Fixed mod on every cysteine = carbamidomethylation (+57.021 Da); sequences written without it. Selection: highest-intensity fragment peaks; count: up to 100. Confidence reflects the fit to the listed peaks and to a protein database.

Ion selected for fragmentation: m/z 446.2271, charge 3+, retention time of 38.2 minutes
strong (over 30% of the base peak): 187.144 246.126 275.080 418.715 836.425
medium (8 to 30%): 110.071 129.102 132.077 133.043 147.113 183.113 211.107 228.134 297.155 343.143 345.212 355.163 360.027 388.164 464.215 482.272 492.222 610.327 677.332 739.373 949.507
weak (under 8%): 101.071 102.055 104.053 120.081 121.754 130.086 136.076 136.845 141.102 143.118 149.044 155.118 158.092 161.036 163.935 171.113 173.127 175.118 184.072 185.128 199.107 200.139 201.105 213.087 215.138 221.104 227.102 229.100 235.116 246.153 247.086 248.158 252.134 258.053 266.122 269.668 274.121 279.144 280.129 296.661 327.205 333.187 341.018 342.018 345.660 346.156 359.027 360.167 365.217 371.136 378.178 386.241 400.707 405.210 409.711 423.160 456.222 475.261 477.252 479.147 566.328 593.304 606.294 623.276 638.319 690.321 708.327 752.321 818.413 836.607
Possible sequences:
1) INCIPEQHPTK (very high, 99%)
Modifications: only the fixed ones; Theoretical neutral mass: 1335.6605 Da; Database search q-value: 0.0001; From protein: Sucrase-isomaltase, intestinal (Sis, F8VQM5); Protein positions: 65-75
Peak labels:
m/z 101.071: imm Q
m/z 102.055: imm E
m/z 110.071: imm H
m/z 129.102: y1-H2O
m/z 130.086: y1-NH3
m/z 133.043: imm C(cam)
m/z 147.113: y1
m/z 200.139: a2
m/z 211.107: b2-NH3
m/z 228.134: b2
m/z 248.158: y2
m/z 296.661: y5-H2O²⁺
m/z 297.155: y5-NH3²⁺
m/z 327.205: y3-H2O
m/z 345.212: y3
m/z 355.163: internal-PEQ
m/z 360.167: a3
m/z 371.136: b3-NH3
m/z 388.164: b3
m/z 409.711: y7-H2O²⁺
m/z 418.715: y7²⁺
m/z 475.261: y8²⁺
m/z 482.272: y4
m/z 492.222: internal-PEQH
m/z 593.304: y5-NH3
m/z 610.327: y5
m/z 690.321: internal-PEQHPT
m/z 739.373: y6
m/z 818.413: y7-H2O
m/z 836.425: y7
m/z 949.507: y8

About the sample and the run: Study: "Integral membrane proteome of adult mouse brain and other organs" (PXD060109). The sample analysed here came from Mus musculus. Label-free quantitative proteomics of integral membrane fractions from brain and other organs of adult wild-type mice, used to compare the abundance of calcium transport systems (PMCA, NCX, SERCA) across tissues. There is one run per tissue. The protease used was trypsin.